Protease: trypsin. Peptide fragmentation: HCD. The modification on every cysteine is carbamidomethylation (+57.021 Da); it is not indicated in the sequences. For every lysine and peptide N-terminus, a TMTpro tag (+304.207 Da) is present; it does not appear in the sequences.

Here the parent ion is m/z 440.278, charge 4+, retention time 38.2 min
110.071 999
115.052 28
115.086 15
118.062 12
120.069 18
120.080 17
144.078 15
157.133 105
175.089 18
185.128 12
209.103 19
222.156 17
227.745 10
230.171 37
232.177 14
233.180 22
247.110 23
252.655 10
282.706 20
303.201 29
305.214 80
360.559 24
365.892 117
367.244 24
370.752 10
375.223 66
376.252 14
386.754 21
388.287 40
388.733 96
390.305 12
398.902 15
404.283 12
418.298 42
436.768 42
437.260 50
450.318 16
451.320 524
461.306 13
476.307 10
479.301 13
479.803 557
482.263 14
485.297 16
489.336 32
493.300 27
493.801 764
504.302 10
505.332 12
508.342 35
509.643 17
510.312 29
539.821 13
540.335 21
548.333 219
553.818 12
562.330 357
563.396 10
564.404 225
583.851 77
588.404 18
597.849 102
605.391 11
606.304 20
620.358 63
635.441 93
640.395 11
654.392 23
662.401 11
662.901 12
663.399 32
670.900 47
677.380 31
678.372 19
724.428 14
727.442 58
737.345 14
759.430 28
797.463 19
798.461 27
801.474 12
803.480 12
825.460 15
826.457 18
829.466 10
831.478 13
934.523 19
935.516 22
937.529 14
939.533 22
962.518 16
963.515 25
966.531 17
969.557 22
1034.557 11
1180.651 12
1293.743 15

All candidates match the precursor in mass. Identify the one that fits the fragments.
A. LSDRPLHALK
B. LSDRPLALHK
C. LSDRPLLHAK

Choice A (LSDRPLHALK). Looking at matched b and y ions, we get 17 for A, 10 for B and 10 for C.

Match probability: 99%
Fragment assignments: 110.071 [H immonium], 493.801 [b6++], 451.320 [y1], 562.330 [b7++], 564.404 [y2], 157.133 [internal-AL-CO], 597.849 [b8++], 388.733 [b4++], 635.441 [y3], 305.214 [whole tag], 375.223 [b7+++], 620.358 [b3], 437.260 [b5++], 670.900 [y9++], 418.298 [b1], 759.430 [b4-NH3], 367.244 [internal-RPL], 654.392 [b9++], 386.754 [y4++], 282.706 [y2++], 209.103 [internal-HA], 398.902 [b8+++], 553.818 [b7-NH3++], 390.305 [a1], 505.332 [b2], 185.128 [internal-AL], 504.302 [internal-RPLH]